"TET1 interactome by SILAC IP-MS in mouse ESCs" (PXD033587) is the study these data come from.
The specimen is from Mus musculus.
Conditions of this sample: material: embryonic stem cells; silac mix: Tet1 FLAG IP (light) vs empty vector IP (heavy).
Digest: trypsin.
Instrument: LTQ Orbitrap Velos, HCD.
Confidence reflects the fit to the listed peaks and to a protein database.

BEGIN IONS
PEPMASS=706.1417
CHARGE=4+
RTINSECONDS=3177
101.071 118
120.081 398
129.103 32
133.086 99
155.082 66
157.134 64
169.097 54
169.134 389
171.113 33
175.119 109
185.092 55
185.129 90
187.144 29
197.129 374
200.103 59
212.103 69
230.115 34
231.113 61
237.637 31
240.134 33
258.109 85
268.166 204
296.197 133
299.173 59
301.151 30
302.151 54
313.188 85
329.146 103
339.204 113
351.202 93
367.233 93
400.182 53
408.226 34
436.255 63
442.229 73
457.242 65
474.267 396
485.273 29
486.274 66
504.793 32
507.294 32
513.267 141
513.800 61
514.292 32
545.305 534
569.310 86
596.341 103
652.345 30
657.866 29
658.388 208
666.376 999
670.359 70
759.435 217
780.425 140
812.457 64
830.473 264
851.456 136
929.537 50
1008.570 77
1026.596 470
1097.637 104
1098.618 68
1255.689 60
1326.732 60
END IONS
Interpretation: LAQEAPGLAFTTPVVASAAPVATLAPTTR, probability 99%
Mass error: -0.3 ppm; Matched intensity: 74%; Backbone bonds with an ion: 17 of 28; Protein's organism: Mus musculus; Residues the ladder does not order: L1-A2, P6-L8, F10-V15, S17-A18, P26-T28
Ions assigned: 545.31 is y5 | 1026.60 is y10 | 120.08 is imm F | 474.27 is y4 | 169.13 is int. PV-CO | 197.13 is int. PV | 830.47 is y8 | 759.44 is y7 | 658.39 is y6 | 268.17 is int. PGL | 513.27 is b5 | 780.43 is b8 | 851.46 is b9 | 296.20 is int. PVV | 101.07 is imm Q | 339.20 is int. APGL | 175.12 is y1 | 1097.64 is y11 | 329.15 is int. AQE | 367.23 is int. PVVA | 185.13 is b2 | 313.19 is b3 | 258.11 is int. QE | 442.23 is b4 | 212.10 is int. ASA-H2O | 486.27 is int. PGLAF | 155.08 is int. PG | 457.24 is y4-NH3 | 157.13 is a2 | 812.46 is y8-H2O | 513.80 is y10++ | 1326.73 is y14 | 1255.69 is y13 | 200.10 is int. AQ | 169.10 is int. AP | 400.18 is int. AQEA | 929.54 is y9 | 230.12 is int. ASA | 171.11 is int. GL | 240.13 is int. AAP | 504.79 is y10-H2O++ | 237.64 is y4++ | 301.15 is int. ASAA | 485.27 is a5